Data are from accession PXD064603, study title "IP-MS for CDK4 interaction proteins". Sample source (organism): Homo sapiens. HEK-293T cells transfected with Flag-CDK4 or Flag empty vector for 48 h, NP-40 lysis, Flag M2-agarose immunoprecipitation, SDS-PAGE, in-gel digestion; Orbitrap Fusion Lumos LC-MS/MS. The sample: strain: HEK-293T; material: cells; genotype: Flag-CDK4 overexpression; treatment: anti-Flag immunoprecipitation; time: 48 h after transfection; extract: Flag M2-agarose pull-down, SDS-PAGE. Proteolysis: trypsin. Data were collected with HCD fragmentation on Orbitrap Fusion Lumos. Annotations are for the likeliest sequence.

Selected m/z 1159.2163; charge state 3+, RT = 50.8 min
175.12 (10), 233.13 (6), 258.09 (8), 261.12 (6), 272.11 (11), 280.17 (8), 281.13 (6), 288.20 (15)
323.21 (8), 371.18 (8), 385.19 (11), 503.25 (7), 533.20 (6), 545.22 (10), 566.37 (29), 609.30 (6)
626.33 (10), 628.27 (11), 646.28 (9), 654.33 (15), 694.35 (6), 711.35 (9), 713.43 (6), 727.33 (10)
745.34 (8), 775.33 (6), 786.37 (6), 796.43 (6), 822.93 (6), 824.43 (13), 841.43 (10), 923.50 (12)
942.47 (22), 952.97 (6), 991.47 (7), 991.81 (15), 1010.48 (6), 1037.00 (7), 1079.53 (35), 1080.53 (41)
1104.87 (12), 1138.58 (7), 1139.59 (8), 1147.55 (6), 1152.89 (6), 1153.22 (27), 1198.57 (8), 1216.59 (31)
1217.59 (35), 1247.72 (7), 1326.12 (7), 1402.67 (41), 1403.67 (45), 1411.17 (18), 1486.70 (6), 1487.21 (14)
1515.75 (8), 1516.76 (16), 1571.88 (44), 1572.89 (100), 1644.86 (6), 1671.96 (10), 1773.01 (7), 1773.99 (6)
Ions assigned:
- y(1), 175.12
- y(2), 288.20
- y(5), 694.35
- y(6), 841.43
- y(7), 942.47
- y(8), 1079.53
- y(9), 1216.59
- y(10), 1402.67
- y(11), 1515.75
- y(23)^2, 1487.21
- b(2), 261.12
- b(4), 503.25
- y(9)-18, 1198.57
- a(2), 233.13
- parent-18^3, 1153.22
- y(8) isotope, 1080.53
- y(9) isotope, 1217.59
- y(10) isotope, 1403.67
Ranked matches:
  YPIEHGIVTNW[+31.9898]DDMEKIWHHTFYNELR	0.20
  YPIEHGIVTNWDDM[+31.9898]EKIWHHTFYNELR	0.10
The peaks do not settle the modification site.
Neutral mass: 3474.627 Da